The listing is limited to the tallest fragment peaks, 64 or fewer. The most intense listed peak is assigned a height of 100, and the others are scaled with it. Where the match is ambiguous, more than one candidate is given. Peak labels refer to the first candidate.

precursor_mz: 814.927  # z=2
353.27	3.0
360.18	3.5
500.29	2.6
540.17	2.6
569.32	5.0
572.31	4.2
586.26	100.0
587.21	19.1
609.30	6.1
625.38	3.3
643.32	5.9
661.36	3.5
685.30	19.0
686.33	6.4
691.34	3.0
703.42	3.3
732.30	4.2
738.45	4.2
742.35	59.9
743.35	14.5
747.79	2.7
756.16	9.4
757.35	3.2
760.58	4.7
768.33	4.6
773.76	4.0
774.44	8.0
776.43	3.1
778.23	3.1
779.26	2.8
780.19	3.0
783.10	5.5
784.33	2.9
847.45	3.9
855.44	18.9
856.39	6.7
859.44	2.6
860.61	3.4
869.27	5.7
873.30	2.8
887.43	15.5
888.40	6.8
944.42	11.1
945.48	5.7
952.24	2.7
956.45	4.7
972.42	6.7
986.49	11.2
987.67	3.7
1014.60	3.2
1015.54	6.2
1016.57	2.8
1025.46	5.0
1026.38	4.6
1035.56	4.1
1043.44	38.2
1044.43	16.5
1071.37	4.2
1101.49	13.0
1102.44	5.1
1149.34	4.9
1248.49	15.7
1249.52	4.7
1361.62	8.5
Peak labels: a4 353.27, y3 360.18, a5 500.29, y5-NH3 569.32, y5 586.26, y5 13C 587.21, b6-H2O 625.38, b6 643.32, y6 685.30, y6 13C 686.33, y7 742.35, y7 13C 743.35, b7 774.44, y8 855.44, y8 13C 856.39, a8 859.44, b8 887.43, b8 13C 888.40, b9 944.42, b9 13C 945.48, y9 986.49, y9 13C 987.67, a10 1015.54, b10-H2O 1025.46, b10 1043.44, b10 13C 1044.43, y10 1101.49, y10 13C 1102.44, y11 1248.49, y11 13C 1249.52, y12 1361.62
Match: APVIFDMLGVPEANR
How sure: 99%
PTMs: none | Chemical formula: C73H117N19O21S | Cleavages seen: 9 of 14 | From protein: methionine--tRNA ligase (TCDM_05606, V5DEM3)

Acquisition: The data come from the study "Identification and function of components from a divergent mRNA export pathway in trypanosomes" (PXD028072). organism=Trypanosoma cruzi Dm28c. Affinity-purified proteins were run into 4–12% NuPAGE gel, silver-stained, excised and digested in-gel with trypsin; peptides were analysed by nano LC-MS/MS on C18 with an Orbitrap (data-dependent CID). The proteins had been digested by trypsin. The mass spectrometer used for acquisition was LTQ Orbitrap XL ETD. Fragment masses are of low resolution, good to about 0.5 m/z.